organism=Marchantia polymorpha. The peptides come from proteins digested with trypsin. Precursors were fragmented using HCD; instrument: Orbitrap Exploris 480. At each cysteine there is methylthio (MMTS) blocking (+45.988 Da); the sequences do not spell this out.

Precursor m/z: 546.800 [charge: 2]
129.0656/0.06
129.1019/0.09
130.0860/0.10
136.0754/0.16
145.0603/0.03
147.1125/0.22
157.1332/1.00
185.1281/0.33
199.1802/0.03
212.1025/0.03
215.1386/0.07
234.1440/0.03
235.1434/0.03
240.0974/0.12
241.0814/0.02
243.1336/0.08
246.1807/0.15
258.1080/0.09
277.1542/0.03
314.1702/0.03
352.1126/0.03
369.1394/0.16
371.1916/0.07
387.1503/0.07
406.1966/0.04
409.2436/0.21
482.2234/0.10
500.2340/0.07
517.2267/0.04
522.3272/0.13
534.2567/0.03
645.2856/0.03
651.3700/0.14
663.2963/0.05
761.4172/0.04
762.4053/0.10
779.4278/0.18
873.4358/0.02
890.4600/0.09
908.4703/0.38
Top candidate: ALEQELYVK
Probability: 99%
Modifications: none; Elemental formula: C50H81N11O16; Bond coverage: 7 of 8; Protein match: Protein TIC 100 (AXG93_4273s1270, A0A176VGH9); Protein positions: 624-632; Protein's organism: Marchantia polymorpha; Precursor neutral mass: 1091.585 Da; Order not shown by the fragments: A1-L2
Peak labels: 129.1019: y1-H2O | 130.0860: y1-NH3 | 136.0754: imm. Y | 147.1125: y1 | 157.1332: a2 | 185.1281: b2 | 215.1386: internal-LE-CO | 240.0974: internal-EQ-H2O | 243.1336: internal-LE | 246.1807: y2 | 258.1080: internal-EQ | 277.1542: internal-LY | 314.1702: b3 | 369.1394: internal-EQE-H2O | 371.1916: internal-LEQ | 387.1503: internal-EQE | 406.1966: internal-ELY | 409.2436: y3 | 500.2340: internal-LEQE | 522.3272: y4 | 534.2567: internal-QELY | 651.3700: y5 | 761.4172: y6-H2O | 762.4053: y6-NH3 | 779.4278: y6 | 890.4600: y7-H2O | 908.4703: y7